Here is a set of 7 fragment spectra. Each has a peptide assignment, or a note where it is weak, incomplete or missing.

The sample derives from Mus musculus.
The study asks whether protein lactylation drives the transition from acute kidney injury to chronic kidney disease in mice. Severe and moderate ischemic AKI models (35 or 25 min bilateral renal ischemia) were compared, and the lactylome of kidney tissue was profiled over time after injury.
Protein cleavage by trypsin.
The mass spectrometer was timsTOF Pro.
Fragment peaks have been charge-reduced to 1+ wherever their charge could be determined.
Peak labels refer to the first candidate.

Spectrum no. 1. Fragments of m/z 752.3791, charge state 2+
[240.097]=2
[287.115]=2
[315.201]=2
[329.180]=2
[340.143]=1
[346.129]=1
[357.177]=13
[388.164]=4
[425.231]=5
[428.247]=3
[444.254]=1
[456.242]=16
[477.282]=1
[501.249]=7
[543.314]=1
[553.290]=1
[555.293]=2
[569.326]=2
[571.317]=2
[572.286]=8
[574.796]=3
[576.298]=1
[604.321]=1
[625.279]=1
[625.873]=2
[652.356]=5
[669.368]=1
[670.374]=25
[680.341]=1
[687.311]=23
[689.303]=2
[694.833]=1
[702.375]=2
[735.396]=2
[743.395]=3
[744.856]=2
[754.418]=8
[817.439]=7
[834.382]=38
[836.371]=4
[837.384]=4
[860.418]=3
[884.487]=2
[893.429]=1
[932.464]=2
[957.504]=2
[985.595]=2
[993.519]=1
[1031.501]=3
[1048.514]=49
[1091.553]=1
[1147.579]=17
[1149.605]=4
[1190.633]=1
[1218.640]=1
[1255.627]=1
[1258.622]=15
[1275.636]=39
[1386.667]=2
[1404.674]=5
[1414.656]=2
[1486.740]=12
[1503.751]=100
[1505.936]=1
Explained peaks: {"287.12": "y(2)", "388.16": "y(3)", "501.25": "y(4)", "572.29": "y(5)", "687.31": "y(6)", "834.38": "y(7)", "1048.51": "y(8)", "1147.58": "y(9)", "1275.64": "y(10)", "1404.67": "y(11)", "357.18": "b(3)", "456.24": "b(4)", "670.37": "b(5)", "817.44": "b(6)", "932.46": "b(7)", "1031.50": "y(8)-NH3", "1258.62": "y(10)-NH3", "1386.67": "y(11)-H2O", "652.36": "b(5)-H2O", "329.18": "a(3)", "428.25": "a(4)", "1503.75": "precursor", "576.30": "internal-VK[+86.0368]FD"}
Candidate: VEQVK[+86.0368]FDALTMH (good)
Modifications: hydroxyisobutyrylation on K5
Calculated mass: 1502.7439 Da
Precursor error: -0.2 ppm
Share of listed intensity explained: 80%

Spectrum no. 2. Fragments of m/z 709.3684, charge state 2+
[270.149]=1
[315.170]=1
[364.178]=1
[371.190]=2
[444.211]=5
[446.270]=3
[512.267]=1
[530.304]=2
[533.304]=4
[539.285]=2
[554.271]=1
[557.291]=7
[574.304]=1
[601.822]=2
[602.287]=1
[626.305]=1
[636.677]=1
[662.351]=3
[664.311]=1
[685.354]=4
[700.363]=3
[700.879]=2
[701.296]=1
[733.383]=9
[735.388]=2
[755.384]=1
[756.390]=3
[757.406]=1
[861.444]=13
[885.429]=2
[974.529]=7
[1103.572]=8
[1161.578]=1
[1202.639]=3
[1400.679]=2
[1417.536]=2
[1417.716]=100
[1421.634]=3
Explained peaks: {"446.27": "y(3)", "533.30": "y(4)", "662.35": "y(5)", "733.38": "y(6)", "861.44": "y(7)", "974.53": "y(8)", "1103.57": "y(9)", "1202.64": "y(10)", "601.82": "y(10)++", "315.17": "b(3)", "444.21": "b(4)", "557.29": "b(5)", "685.35": "b(6)", "756.39": "b(7)", "885.43": "b(8)", "539.29": "b(5)-H2O", "700.36": "precursor-H2O++"}
Candidate: NTVELQAESGK[+86.0368]R (good)
Modifications: hydroxyisobutyrylation on K11
Calculated mass: 1416.7209 Da
Precursor error: +1.0 ppm
Share of listed intensity explained: 37%

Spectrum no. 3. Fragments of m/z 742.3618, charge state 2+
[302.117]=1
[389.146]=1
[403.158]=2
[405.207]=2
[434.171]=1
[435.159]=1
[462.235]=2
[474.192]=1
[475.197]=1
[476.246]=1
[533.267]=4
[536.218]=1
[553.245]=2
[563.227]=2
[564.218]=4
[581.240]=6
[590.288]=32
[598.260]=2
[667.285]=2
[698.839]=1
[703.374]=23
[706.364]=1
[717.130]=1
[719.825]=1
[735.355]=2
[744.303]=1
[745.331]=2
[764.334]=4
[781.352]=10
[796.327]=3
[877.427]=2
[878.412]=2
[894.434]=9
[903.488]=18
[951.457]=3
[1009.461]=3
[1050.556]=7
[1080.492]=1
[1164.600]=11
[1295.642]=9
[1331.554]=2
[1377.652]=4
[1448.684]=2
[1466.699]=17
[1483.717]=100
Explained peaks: {"405.21": "y(3)", "476.25": "y(4)", "533.27": "y(5)", "590.29": "y(6)", "703.37": "y(7)", "903.49": "y(8)", "1050.56": "y(9)", "1164.60": "y(10)", "1295.64": "y(11)", "698.84": "y(12)++", "434.17": "b(4)", "581.24": "b(5)", "781.35": "b(6)", "894.43": "b(7)", "951.46": "b(8)", "302.12": "b(3)-H2O", "563.23": "b(5)-H2O", "564.22": "b(5)-NH3", "764.33": "b(6)-NH3", "553.25": "a(5)", "1483.72": "precursor", "462.24": "internal-NFK[+72.0211]"}
Candidate: STMNFK[+72.0211]IGGATER (good)
Modifications: lactylation on K6
Calculated mass: 1482.7137 Da
Precursor error: -3.1 ppm
Share of listed intensity explained: 82%

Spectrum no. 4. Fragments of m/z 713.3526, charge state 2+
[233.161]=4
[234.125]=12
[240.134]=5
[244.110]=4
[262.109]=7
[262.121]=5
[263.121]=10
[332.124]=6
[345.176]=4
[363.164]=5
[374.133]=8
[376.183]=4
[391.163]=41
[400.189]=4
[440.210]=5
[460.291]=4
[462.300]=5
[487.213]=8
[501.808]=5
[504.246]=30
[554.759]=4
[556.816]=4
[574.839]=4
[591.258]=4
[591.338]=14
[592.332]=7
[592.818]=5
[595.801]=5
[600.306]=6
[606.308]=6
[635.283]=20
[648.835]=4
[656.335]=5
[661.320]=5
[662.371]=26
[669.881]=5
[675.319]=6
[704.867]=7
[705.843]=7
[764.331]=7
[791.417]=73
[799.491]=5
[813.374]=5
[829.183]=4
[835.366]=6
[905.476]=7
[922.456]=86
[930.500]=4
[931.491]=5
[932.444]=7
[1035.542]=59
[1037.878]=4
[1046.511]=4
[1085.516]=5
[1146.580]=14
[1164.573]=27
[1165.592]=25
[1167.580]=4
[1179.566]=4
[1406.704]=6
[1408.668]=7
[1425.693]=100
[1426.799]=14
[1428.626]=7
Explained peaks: {"462.30": "y(3)", "591.34": "y(4)", "662.37": "y(5)", "791.42": "y(6)", "922.46": "y(7)", "1035.54": "y(8)", "1164.57": "y(9)", "656.34": "y(10)++", "262.12": "b(2)", "391.16": "b(3)", "504.25": "b(4)", "635.28": "b(5)", "764.33": "b(6)", "835.37": "b(7)", "1146.58": "y(9)-H2O", "244.11": "b(2)-H2O", "374.13": "b(3)-NH3", "487.21": "b(4)-NH3", "234.13": "a(2)", "363.16": "a(3)", "1425.69": "precursor"}
Candidate: NFELMEAEK[+86.0368]TK (fair); else NFELMEAEKTK[+86.0368] (speculative)
Localization is not certain.

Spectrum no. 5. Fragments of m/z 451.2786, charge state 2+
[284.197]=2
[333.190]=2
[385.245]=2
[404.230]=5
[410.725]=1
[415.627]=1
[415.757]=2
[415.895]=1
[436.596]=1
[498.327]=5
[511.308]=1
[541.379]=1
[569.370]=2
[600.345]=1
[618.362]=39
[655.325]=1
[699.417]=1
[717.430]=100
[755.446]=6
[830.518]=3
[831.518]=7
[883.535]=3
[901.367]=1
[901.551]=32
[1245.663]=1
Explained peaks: {"333.19": "y(2)", "404.23": "y(3)", "618.36": "y(4)", "717.43": "y(5)", "830.52": "y(6)", "415.76": "y(6)++", "284.20": "b(3)", "498.33": "b(4)", "569.37": "b(5)", "755.45": "b(6)", "901.55": "precursor", "385.25": "internal-VK[+86.0368]A"}
Candidate: ALVK[+86.0368]AWK (good)
Modifications: hydroxyisobutyrylation on K4
Calculated mass: 900.5433 Da
Precursor error: -0.7 ppm
Share of listed intensity explained: 90%

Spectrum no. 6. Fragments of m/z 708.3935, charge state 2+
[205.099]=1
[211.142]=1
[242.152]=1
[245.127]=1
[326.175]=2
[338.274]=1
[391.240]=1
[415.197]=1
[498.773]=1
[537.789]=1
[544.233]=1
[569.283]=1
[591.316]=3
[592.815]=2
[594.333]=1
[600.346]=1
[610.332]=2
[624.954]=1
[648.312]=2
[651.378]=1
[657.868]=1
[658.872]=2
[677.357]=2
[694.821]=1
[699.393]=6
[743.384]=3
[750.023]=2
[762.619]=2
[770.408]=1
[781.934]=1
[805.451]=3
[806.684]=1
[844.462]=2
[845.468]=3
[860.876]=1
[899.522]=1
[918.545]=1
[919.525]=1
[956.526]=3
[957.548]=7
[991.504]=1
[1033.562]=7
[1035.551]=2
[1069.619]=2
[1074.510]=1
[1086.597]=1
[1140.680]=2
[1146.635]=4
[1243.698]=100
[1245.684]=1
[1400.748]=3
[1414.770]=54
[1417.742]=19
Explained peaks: {"391.24": "y(3)", "591.32": "y(5)", "805.45": "y(6)", "918.55": "y(7)", "1033.56": "y(8)", "1146.64": "y(9)", "1243.70": "y(10)", "657.87": "y(11)++", "242.15": "a(3)", "699.39": "precursor-H2O++"}
Candidate: TAPLDLK[+86.0368]AEIMK (good); else TAPLDLKAEIMK[+86.0368] (speculative)
Localization is not certain.
Modifications: hydroxyisobutyrylation on K7
Calculated mass: 1414.7742 Da
Precursor error: -1.2 ppm
Share of listed intensity explained: 47%

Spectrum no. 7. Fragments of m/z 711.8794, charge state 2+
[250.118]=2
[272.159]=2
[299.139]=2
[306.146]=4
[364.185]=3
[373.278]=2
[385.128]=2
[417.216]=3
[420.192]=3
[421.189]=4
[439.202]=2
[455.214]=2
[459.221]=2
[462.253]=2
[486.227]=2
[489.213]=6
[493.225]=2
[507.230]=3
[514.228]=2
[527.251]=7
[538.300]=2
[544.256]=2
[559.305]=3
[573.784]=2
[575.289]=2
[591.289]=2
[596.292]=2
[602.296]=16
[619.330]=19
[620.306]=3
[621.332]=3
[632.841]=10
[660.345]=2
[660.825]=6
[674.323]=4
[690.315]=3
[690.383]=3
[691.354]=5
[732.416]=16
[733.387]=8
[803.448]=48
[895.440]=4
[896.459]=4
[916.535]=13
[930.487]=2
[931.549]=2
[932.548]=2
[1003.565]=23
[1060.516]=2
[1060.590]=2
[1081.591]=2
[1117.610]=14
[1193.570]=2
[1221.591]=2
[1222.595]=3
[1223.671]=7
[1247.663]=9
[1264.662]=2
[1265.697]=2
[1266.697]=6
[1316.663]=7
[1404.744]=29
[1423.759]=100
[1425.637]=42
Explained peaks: {"619.33": "y(4)", "732.42": "y(5)", "803.45": "y(6)", "916.54": "y(7)", "1003.57": "y(8)", "1117.61": "y(9)", "559.31": "y(9)++", "1264.66": "y(10)", "632.84": "y(10)++", "306.15": "b(3)", "420.19": "b(4)", "620.31": "b(6)", "691.35": "b(7)", "1247.66": "y(10)-NH3", "489.21": "b(5)-H2O", "602.30": "b(6)-H2O", "674.32": "b(7)-NH3", "272.16": "internal-SIA"}
Candidate: SAFNSIAIEK[+86.0368]EK (fair); else SAFNSIAIEKEK[+86.0368] (speculative)
Localization is not certain.